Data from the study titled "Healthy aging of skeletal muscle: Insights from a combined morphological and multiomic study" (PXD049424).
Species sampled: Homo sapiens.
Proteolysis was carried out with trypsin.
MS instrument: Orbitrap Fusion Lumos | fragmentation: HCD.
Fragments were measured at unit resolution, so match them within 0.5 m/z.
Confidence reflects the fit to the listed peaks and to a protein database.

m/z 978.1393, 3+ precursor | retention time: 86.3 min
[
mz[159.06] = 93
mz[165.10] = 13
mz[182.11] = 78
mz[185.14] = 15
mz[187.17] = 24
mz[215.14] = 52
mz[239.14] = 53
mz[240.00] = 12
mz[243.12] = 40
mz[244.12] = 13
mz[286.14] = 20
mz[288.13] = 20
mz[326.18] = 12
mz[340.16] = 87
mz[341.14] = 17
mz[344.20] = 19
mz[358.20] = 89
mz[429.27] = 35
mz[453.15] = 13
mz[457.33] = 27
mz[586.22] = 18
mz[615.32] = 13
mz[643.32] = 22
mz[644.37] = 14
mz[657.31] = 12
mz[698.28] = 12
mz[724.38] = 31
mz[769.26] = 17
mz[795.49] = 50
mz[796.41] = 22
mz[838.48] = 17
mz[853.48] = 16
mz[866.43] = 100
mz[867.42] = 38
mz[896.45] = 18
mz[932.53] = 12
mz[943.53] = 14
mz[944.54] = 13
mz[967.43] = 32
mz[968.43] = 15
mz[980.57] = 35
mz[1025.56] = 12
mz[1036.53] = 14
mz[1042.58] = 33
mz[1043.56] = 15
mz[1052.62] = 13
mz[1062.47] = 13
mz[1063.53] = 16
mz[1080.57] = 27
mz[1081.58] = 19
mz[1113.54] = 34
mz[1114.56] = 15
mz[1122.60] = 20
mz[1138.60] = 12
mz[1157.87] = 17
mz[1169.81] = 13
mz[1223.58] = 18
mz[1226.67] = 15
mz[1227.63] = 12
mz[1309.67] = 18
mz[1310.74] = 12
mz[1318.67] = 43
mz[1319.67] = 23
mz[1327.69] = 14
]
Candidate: IEDVWGENVALTWTPPKDDGNAAITGY 99%
Precursor mass error: +1.2 ppm; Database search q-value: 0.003; Source protein: Myosin-binding protein C, slow-type (MYBPC1, Q00872); Peptide ends: one end was not made by the enzyme; Order taken from the database: I1-E2, G6-E7, W13-T14, P15-N21
Explained peaks: 159.06 (immonium W), 182.11 (y1+), 215.14 (a2+), 239.14 (y2+), 243.12 (b2+), 340.16 (y3+), 358.20 (b3+), 429.27 (a4+), 453.15 (y4+), 457.33 (b4+), 615.32 (a5+), 643.32 (b5+), 943.53 (b8+), 1025.56 (b9-NH3+), 1042.58 (b9+), 1043.56 (b9+ isotope), 1052.62 (y20++), 1113.54 (b10+), 1114.56 (b10+ isotope), 1169.81 (b21++), 1226.67 (b11+), 1227.63 (b11+ isotope), 1309.67 (b12-H2O+), 1310.74 (b12-H2O+ isotope), 1318.67 (y13+), 1319.67 (y13+ isotope), 1327.69 (b12+)